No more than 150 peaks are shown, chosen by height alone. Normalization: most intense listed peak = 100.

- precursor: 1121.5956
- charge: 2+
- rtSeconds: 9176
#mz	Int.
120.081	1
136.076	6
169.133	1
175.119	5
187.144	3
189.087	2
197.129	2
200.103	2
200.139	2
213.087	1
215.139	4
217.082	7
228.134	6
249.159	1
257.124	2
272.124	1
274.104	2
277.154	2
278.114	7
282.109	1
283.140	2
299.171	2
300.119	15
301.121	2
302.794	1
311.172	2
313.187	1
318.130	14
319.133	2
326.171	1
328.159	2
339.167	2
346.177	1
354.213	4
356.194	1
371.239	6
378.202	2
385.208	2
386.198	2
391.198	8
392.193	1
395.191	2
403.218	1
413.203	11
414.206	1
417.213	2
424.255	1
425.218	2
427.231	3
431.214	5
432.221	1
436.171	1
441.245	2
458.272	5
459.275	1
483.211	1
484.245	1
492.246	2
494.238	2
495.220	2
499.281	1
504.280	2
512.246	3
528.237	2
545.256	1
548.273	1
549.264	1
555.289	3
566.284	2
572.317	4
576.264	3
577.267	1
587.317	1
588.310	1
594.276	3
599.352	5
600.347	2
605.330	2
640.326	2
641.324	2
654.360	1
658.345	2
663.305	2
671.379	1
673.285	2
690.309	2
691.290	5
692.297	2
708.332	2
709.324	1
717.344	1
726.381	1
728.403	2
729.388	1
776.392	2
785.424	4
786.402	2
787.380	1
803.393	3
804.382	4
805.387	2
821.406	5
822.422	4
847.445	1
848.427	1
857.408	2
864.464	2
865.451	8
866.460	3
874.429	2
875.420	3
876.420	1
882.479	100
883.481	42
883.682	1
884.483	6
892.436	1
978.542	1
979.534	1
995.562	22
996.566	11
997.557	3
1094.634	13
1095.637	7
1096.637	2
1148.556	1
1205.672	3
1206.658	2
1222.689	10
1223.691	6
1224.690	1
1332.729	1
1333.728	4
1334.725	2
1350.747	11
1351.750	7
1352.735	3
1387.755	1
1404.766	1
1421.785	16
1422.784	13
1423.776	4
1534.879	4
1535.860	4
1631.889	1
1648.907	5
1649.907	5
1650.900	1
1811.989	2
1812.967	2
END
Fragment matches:
175.119 y1
371.239 y3
458.272 y4
572.317 y5
671.379 y6
728.403 y7
785.424 y8
882.479 y9
995.562 y10
1094.634 y11
1222.689 y12
1350.747 y13
1421.785 y14
1534.879 y15
1648.907 y16
1811.989 y17
217.082 b2
318.130 b3
431.214 b4
594.276 b5
821.406 b7
892.436 b8
1148.556 b10
354.213 y3-17
441.245 y4-17
555.289 y5-17
654.360 y6-17
864.464 y9-18
865.451 y9-17
978.542 y10-17
1205.672 y12-17
1332.729 y13-18
1333.728 y13-17
1404.766 y14-17
1631.889 y16-17
300.119 b3-18
413.203 b4-18
576.264 b5-18
690.309 b6-18
691.290 b6-17
803.393 b7-18
804.382 b7-17
874.429 b8-18
875.420 b8-17
189.087 a2
403.218 a4
566.284 a5
169.133 internal-PV-28
187.144 internal-TL-28
197.129 internal-PV
200.103 internal-AQ
200.139 internal-NL-28
215.139 internal-TL
228.134 internal-NL
249.159 internal-LY-28
257.124 internal-QQ
277.154 internal-LY
278.114 internal-YN
299.171 internal-NLA
311.172 internal-PGGV
313.187 internal-LAQ
328.159 internal-AQQ
356.194 internal-QQV
378.202 internal-TLY
391.198 internal-LYN
427.231 internal-NLAQ
492.246 internal-TLYN
504.280 internal-LYNL
512.246 internal-PGGVNS
136.076 imm. Y
301.121 b3-18 iso1
319.133 b3 iso1
414.206 b4-18 iso1
432.221 b4 iso1
459.275 y4 iso1
577.267 b5-18 iso1
692.297 b6-17 iso1
805.387 b7-17 iso1
866.460 y9-17 iso1
876.420 b8-17 iso1
883.481 y9 iso1
884.483 y9 iso2
996.566 y10 iso1
1095.637 y11 iso1
1096.637 y11 iso2
1223.691 y12 iso1
1224.690 y12 iso2
1334.725 y13-17 iso1
1351.750 y13 iso1
1422.784 y14 iso1
1423.776 y14 iso2
1649.907 y16 iso1
1650.900 y16 iso2
Candidates, best first:
- SETLYNLAQQVIPGGVNSPVR [very high]
Monoisotopic mass: 2241.1753 Da
Share of listed intensity explained: 84%
Neutral mass: 2241.177 Da

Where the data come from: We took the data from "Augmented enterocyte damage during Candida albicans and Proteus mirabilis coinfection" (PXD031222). Organisms in this study: Candida albicans and Proteus mirabilis HI4320. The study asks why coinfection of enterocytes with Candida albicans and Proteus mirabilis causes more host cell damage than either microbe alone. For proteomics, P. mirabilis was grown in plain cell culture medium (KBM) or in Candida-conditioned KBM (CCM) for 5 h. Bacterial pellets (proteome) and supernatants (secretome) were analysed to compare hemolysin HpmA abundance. Sample details: strain: HI4320; medium: KBM cell culture medium; treatment: none (unconditioned medium); time: 5 h. The proteins had been digested by trypsin. The instrument in this experiment was Q Exactive HF.